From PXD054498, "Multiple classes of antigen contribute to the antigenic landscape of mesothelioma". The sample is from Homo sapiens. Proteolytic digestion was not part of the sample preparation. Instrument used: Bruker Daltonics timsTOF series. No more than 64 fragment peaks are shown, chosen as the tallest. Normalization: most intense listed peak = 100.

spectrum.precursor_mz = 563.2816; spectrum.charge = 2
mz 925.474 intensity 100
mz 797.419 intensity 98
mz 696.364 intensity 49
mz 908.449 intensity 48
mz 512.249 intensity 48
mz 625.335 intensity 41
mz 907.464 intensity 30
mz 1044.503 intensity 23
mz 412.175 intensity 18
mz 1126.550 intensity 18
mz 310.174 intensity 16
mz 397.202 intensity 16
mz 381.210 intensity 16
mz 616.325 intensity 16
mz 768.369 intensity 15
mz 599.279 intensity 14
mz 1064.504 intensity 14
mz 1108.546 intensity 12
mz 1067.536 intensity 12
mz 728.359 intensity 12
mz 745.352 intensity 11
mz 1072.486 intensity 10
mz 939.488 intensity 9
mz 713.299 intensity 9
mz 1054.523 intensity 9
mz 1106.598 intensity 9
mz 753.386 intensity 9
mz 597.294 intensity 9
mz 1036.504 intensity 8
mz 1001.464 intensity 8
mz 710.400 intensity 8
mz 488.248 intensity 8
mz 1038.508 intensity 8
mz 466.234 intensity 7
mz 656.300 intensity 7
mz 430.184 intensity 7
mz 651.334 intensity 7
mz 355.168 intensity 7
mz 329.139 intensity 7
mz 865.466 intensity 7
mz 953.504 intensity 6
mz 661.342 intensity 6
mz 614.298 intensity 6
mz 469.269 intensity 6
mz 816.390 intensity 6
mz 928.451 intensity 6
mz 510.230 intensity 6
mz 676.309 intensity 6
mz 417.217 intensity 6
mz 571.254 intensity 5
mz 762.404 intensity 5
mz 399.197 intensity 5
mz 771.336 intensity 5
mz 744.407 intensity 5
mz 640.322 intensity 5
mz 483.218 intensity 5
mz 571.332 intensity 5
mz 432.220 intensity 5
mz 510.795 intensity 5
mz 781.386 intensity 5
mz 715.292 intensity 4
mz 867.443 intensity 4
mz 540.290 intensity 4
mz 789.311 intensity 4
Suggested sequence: AEQTALMAKY, firm
Formula: C49H80N12O16S | Theoretical neutral mass: 1124.5536 Da | Precursor error: -4.4 ppm | Intensity explained: 60% | Backbone bonds with an ion: 8 of 9 | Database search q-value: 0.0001 | From protein: 3'-5' exoribonuclease HELZ2 (HELZ2, Q9BYK8) | Location: 556-565 | Order not fixed by the main ion series: K9-Y10
Peak labels:
mz 925.474 intensity 100 = y8+
mz 797.419 intensity 98 = y7+
mz 696.364 intensity 49 = y6+
mz 908.449 intensity 48 = y8-NH3+
mz 512.249 intensity 48 = y4+
mz 625.335 intensity 41 = y5+
mz 907.464 intensity 30 = y8-H2O+
mz 1044.503 intensity 23 = ?
mz 412.175 intensity 18 = b4-H2O+
mz 1126.550 intensity 18 = ?
mz 310.174 intensity 16 = y2+
mz 397.202 intensity 16 = ?
mz 381.210 intensity 16 = y3+
mz 616.325 intensity 16 = ?
mz 768.369 intensity 15 = ?
mz 599.279 intensity 14 = ?
mz 1064.504 intensity 14 = ?
mz 1108.546 intensity 12 = ?
mz 1067.536 intensity 12 = ?
mz 728.359 intensity 12 = ?
mz 745.352 intensity 11 = b7+
mz 1072.486 intensity 10 = ?
mz 939.488 intensity 9 = ?
mz 713.299 intensity 9 = ?
mz 1054.523 intensity 9 = y9+
mz 1106.598 intensity 9 = ?
mz 753.386 intensity 9 = ?
mz 597.294 intensity 9 = b6-NH3+
mz 1036.504 intensity 8 = y9-H2O+
mz 1001.464 intensity 8 = ?
mz 710.400 intensity 8 = ?
mz 488.248 intensity 8 = ?
mz 1038.508 intensity 8 = ?
mz 466.234 intensity 7 = ?
mz 656.300 intensity 7 = ?
mz 430.184 intensity 7 = b4+
mz 651.334 intensity 7 = ?
mz 355.168 intensity 7 = ?
mz 329.139 intensity 7 = b3+
mz 865.466 intensity 7 = ?
mz 953.504 intensity 6 = ?
mz 661.342 intensity 6 = ?
mz 614.298 intensity 6 = b6+
mz 469.269 intensity 6 = ?
mz 816.390 intensity 6 = b8+
mz 928.451 intensity 6 = ?
mz 510.230 intensity 6 = ?
mz 676.309 intensity 6 = ?
mz 417.217 intensity 6 = internal TALM
mz 571.254 intensity 5 = ?
mz 762.404 intensity 5 = ?
mz 399.197 intensity 5 = ?
mz 771.336 intensity 5 = ?
mz 744.407 intensity 5 = ?
mz 640.322 intensity 5 = ?
mz 483.218 intensity 5 = b5-H2O+
mz 571.332 intensity 5 = ?
mz 432.220 intensity 5 = ?
mz 510.795 intensity 5 = ?
mz 781.386 intensity 5 = ?
mz 715.292 intensity 4 = ?
mz 867.443 intensity 4 = ?
mz 540.290 intensity 4 = ?
mz 789.311 intensity 4 = ?